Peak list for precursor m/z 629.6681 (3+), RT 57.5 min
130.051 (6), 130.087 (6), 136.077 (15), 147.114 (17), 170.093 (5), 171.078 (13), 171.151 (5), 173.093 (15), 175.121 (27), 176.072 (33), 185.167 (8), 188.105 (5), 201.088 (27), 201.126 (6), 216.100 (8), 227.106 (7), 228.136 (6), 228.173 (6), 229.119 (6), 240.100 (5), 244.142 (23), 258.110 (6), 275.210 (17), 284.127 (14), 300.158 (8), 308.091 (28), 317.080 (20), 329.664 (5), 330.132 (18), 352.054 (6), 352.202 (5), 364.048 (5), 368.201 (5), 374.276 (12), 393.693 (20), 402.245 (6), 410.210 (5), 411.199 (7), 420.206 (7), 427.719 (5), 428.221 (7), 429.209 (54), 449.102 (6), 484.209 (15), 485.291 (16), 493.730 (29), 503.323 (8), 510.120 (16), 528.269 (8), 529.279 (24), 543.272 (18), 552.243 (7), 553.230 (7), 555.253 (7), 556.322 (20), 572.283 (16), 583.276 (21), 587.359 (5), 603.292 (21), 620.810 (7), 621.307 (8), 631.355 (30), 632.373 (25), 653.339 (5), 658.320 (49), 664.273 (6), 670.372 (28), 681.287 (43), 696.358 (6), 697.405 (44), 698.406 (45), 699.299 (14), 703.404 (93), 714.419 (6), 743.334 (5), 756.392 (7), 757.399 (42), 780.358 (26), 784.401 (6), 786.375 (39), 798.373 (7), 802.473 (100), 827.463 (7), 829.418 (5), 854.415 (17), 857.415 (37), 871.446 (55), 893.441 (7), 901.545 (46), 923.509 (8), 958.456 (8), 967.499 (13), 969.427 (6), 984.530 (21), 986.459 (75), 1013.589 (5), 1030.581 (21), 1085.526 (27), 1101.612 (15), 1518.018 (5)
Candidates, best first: {"SRPSTEQAEVVAEEVKK": "99%"}
Molecular formula: C79H135N23O30
Calculated mass: 1885.9745 Da
Explained intensity: 51%
Bonds covered: 14 of 16
Source protein: Uncharacterized protein (IscW_ISCW005014, B7PE34)
Organism: Ixodes scapularis
Order not shown by the fragments: S1-R2, P3-S4
Fragment ions: {"y1": 147.114, "y2": 275.210, "y3": 374.276, "y4": 503.323, "y5": 632.373, "y6": 703.404, "y6²⁺": 352.202, "y7": 802.473, "y8": 901.545, "y9": 1030.581, "y10": 1101.612, "b2": 244.142, "b4": 428.221, "b5": 529.279, "b6": 658.320, "b6²⁺": 329.664, "b7": 786.375, "b7²⁺": 393.693, "b8": 857.415, "b8²⁺": 429.209, "b9": 986.459, "b9²⁺": 493.730, "b10": 1085.526, "b10²⁺": 543.272, "y1-NH3": 130.087, "b4-H2O": 410.210, "b4-NH3": 411.199, "b8-H2O²⁺": 420.206, "b9-NH3": 969.427, "b15-NH3²⁺": 798.373, "a8": 829.418, "int(AE-CO)": 173.093, "int(AE)": 201.088, "int(EV-CO)": 201.126, "int(VK)": 228.173, "int(EV)": 229.119, "int(EQ-H2O)": 240.100, "int(EQ)": 258.110, "int(AEV)": 300.158, "int(AEE)": 330.132}

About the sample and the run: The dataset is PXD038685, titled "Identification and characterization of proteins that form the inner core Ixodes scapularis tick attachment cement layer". The study's record names Ixodes scapularis and Oryctolagus cuniculus. The study identifies proteins forming the inner core layer of Ixodes scapularis attachment cement, aiming to find targets whose disruption would prevent tick feeding. Cement was isolated by laser-capture microdissection from cryosections of rabbit skin biopsies at sites where adult female ticks had been attached for 6 h or 24 h, and proteins were identified by LC-MS/MS, with unfed tick mouthparts used for comparison. Experimental condition: extract: urea protein extract, trypsin digest. The peptides result from digestion with trypsin. The experiment used Q Exactive HF as its mass spectrometer.